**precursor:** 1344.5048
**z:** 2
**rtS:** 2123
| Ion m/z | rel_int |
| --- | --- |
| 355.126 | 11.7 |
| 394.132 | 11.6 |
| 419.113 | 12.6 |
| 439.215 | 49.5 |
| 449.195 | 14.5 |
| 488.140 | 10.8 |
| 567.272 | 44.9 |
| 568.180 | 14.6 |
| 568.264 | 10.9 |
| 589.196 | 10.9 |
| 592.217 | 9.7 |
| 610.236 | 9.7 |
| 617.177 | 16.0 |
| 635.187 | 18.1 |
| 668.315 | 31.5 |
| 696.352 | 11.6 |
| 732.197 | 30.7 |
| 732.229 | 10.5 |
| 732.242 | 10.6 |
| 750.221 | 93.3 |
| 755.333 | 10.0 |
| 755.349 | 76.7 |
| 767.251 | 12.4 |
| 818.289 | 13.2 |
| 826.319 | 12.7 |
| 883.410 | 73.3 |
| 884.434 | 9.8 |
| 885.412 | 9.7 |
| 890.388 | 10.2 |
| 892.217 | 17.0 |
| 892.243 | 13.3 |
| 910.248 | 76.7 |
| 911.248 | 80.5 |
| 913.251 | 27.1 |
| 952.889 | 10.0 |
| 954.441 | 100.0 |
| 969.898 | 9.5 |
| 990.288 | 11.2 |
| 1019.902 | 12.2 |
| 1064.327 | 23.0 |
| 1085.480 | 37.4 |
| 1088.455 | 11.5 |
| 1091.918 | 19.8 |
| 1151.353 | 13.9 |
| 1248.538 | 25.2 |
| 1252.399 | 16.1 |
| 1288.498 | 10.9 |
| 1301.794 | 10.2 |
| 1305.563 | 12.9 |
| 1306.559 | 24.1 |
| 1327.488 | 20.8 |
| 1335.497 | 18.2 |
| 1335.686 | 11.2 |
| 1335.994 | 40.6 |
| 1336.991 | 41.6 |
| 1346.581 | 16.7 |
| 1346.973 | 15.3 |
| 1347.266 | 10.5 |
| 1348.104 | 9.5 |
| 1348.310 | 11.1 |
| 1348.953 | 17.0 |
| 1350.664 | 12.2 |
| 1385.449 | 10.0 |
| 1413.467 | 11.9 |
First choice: DTC[+57.0215]EEDC[+57.0215]PGSTMGYMAQSTQYEK - 0.99
Modifications: carbamidomethylation on C3 and carbamidomethylation on C7
Elemental formula: C107H162N28O45S4
Calculated mass: 2687.0132 Da
Error: -6.7 ppm
Fragment annotation: 954.441 -> y8, 750.221 -> b6, 911.248 -> b7 13C, 755.349 -> y6, 910.248 -> b7, 883.410 -> y7, 439.215 -> y3, 567.272 -> y4, 1335.994 -> p-NH3 2+, 1085.480 -> y9, 668.315 -> y5, 732.197 -> b6-H2O, 1248.538 -> y10, 1064.327 -> b9, 1091.918 -> y19 2+, 1335.497 -> p-H2O 2+, 635.187 -> b5, 1252.399 -> b11, 617.177 -> b5-H2O, 1151.353 -> b10, 892.243 -> b7-H2O, 1305.563 -> y11, 488.140 -> b4-H2O, 969.898 -> y17 2+

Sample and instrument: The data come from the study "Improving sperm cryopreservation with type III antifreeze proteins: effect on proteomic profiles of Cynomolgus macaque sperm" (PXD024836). The sample: organism: Macaca fascicularis; material: sperm. enzyme=trypsin. The instrument was timsTOF Pro.